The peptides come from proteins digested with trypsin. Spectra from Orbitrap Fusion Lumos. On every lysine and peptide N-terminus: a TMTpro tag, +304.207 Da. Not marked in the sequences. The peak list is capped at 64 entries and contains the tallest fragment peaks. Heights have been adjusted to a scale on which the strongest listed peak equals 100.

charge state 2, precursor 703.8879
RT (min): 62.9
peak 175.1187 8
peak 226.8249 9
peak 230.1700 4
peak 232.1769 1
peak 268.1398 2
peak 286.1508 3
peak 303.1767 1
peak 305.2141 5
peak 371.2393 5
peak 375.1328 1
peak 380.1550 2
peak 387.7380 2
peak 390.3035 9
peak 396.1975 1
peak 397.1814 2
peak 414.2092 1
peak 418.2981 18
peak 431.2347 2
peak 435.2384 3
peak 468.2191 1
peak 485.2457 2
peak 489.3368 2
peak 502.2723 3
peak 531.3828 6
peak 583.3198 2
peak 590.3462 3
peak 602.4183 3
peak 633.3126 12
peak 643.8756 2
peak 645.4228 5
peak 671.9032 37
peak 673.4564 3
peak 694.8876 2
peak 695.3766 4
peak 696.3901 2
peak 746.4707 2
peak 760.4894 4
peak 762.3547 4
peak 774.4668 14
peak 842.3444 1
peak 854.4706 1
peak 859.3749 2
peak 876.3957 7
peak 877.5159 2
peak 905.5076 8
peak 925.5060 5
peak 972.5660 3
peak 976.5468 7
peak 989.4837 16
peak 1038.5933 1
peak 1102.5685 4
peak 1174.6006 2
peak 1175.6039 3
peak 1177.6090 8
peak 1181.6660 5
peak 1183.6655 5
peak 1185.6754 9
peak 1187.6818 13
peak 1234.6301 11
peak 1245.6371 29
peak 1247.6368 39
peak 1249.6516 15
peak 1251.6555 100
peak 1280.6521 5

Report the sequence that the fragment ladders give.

Taking the precursor at m/z 703.8879 with its charge of 2+, we get a neutral mass of 1405.761 Da.

y series read C-terminus first; origin at water plus a proton (19.018):
y1 175.1187: +156.1009 = R
y2 303.1767: +128.0580 = Q
y3 431.2347: +128.0580 = Q
y4 502.2723: +71.0376 = A
y5 633.3126: +131.0403 = M
y6 762.3547: +129.0421 = E
y7 876.3957: +114.0410 = N
y8 989.4837: +113.0880 = L/I
The gap from the last y ion to the whole peptide (MH+) is 417.28, which corresponds to L/I with the terminal +304.21

Starting from a proton (1.007), the b series reads from the N-terminus:
b1 418.2981: +417.2908 = L/I with the terminal +304.21
b2 531.3828: +113.0847 = L/I
b3 645.4228: +114.0400 = N
b4 774.4668: +129.0440 = E
b5 905.5076: +131.0408 = M
b6 976.5468: +71.0392 = A
From: last b ion; to: whole peptide (MH+ - H2O); difference: 412.21 = a stretch that the mass alone does not identify

The matched sequence, LLNEMAQQR, has a theoretical mass of 1405.767 Da. Telling L from I takes more than these masses.

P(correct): 99%
What each peak is: 175.1187 -> y1 | 286.1508 -> y2-NH3 | 303.1767 -> y2 | 305.2141 -> tag ion | 375.1328 -> internal NEM | 390.3035 -> a1 | 414.2092 -> y3-NH3 | 418.2981 -> b1 | 431.2347 -> y3 | 485.2457 -> y4-NH3 | 502.2723 -> y4 | 531.3828 -> b2 | 633.3126 -> y5 | 645.4228 -> b3 | 694.8876 -> precursor-H2O 2+ | 695.3766 -> precursor-NH3 2+ | 746.4707 -> a4 | 762.3547 -> y6 | 774.4668 -> b4 | 859.3749 -> y7-NH3 | 876.3957 -> y7 | 877.5159 -> a5 | 905.5076 -> b5 | 976.5468 -> b6 | 989.4837 -> y8
Further peaks fit a co-eluting peptide: IALASPDM(+15.99)IR (2+), giving 435.2384 -> y3 | 489.3368 -> b2 | 602.4183 -> b3 | 673.4564 -> b4 | 760.4894 -> b5 | 972.5660 -> b7